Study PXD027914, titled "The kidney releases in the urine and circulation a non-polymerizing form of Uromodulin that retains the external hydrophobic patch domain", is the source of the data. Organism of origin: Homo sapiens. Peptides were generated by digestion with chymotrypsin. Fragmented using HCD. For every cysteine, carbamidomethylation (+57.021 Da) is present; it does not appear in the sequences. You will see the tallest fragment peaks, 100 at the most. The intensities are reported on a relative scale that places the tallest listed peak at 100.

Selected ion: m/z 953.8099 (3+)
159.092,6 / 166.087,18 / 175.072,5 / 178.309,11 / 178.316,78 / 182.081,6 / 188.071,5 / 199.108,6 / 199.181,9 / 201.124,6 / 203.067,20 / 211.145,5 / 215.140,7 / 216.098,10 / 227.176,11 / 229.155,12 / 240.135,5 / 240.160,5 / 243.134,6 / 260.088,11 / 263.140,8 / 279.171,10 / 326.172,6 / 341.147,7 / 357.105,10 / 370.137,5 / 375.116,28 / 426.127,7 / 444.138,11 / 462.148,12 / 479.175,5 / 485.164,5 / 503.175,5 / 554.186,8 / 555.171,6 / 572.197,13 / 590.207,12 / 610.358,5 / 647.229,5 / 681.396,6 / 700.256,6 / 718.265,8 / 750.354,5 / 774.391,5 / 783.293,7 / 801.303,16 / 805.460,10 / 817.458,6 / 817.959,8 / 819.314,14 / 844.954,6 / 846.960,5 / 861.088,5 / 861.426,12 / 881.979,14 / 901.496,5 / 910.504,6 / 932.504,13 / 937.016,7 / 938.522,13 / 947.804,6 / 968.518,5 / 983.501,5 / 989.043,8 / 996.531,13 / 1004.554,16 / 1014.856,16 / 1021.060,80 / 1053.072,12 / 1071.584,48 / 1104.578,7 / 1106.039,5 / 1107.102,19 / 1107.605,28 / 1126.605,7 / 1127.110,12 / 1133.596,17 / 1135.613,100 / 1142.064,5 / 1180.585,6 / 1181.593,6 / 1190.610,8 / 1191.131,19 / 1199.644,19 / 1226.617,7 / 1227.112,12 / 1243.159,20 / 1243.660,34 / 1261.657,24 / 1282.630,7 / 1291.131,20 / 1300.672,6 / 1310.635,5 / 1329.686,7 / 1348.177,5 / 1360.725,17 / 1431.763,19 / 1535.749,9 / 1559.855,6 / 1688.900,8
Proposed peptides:
1) SDGN[Deamidated]SQGATPAAIEKAVQEAQRAGIEIF (99%)
Elemental formula: C121H195N35O45 | Calculated mass: 2858.4046 Da | Error: +1.1 ppm | Explained intensity: 66% | Bond coverage: 22 of 27 | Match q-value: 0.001 | Protein's organism: Homo sapiens
Peak labels: y1 at 166.087, y2 at 279.171, y7 at 805.460, y9 at 1004.554, y10 at 1133.596, y11 at 1261.657, y12 at 1360.725, y13 at 1431.763, y14 at 1559.855, y15 at 1688.900, y15 2+ at 844.954, y16 2+ at 901.496, y17 2+ at 937.016, y19 2+ at 1021.060, y20 2+ at 1071.584, y21 2+ at 1107.102, y22 2+ at 1135.613, y23 2+ at 1199.644, y24 2+ at 1243.159, y25 2+ at 1300.672, b2 at 203.067, b3 at 260.088, b4 at 375.116, b5 at 462.148, b6 at 590.207, b7 at 647.229, b8 at 718.265, b9 at 819.314, b16 2+ at 750.354, b22 2+ at 1106.039, b25 2+ at 1226.617, b26 2+ at 1291.131, y22-H2O 2+ at 1126.605, y22-NH3 2+ at 1127.110, y23-NH3 2+ at 1191.131, b4-H2O at 357.105, b5-H2O at 444.138, b6-H2O at 572.197, b8-H2O at 700.256, b9-H2O at 801.303, b26-NH3 2+ at 1282.630, a2 at 175.072, p-H2O 3+ at 947.804, internal TP at 199.108, internal IE-CO at 215.140, internal SQ at 216.098, internal PAA at 240.135, internal IE at 243.134, internal PAAIEK at 610.358, y21 2+ M+1 at 1107.605, b25 2+ M+1 at 1227.112, y24 2+ M+1 at 1243.660